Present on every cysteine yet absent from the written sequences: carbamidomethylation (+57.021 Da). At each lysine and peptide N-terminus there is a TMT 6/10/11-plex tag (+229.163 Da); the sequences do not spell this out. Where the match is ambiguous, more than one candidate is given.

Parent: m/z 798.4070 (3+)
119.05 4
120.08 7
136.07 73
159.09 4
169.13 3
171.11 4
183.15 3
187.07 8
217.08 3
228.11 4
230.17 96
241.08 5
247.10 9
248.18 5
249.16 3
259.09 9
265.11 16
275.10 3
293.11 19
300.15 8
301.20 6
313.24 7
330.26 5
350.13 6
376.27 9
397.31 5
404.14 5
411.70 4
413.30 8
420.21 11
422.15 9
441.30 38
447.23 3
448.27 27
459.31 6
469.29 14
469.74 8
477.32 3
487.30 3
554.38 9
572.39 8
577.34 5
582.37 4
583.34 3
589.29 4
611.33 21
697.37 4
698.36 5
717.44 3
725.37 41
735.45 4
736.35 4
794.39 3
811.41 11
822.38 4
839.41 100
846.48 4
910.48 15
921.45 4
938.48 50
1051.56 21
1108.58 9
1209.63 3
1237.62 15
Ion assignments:
120.08  F immonium
136.07  Y immonium
171.11  int(LG)
187.07  int(GE)
230.17  tag ion
241.08  int(EE-H2O)
259.09  int(EE)
265.11  int(EY-CO)
275.10  int(EY-H2O)
293.11  int(EY)
300.15  int(LGE)
301.20  b1
350.13  int(GEY)
376.27  y1
404.14  int(EYE-H2O)
422.15  int(EYE)
441.30  y2-H2O
448.27  b2
459.31  y2
554.38  y3-H2O
572.39  y3
583.34  a3
611.33  b3
697.37  a4
717.44  y4-H2O
725.37  b4
735.45  y4
811.41  a5
822.38  b5-NH3
839.41  b5
846.48  y5-H2O
910.48  a6
921.45  b6-NH3
938.48  b6
1051.56  b7
1108.58  b8
1209.63  a9
1237.62  b9
Putative IDs: {"AFYNNVLGEYEEYIT[Dehydrated]K": 0.85}
PTMs: dehydration on T15
Elemental formula: C107[13C]8H167N21[15N]2O32
Theoretical neutral mass: 2392.2357 Da
Mass error: -15.2 ppm
Share of listed intensity explained: 84%
Bonds covered: 13 of 15
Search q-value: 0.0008

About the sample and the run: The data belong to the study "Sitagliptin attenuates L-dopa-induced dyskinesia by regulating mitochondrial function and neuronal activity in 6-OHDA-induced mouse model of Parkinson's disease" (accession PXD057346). Species of origin: Mus musculus. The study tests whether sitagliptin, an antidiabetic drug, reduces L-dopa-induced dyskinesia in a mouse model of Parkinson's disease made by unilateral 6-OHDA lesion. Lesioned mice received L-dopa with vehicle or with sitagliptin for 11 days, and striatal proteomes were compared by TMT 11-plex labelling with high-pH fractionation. Experimental condition: run type: fraction series; material: striatum; mixed conditions: vehicle + L-dopa and sitagliptin + L-dopa; fraction: fraction 03. Protease: trypsin. Measured on Orbitrap Exploris 240 (HCD).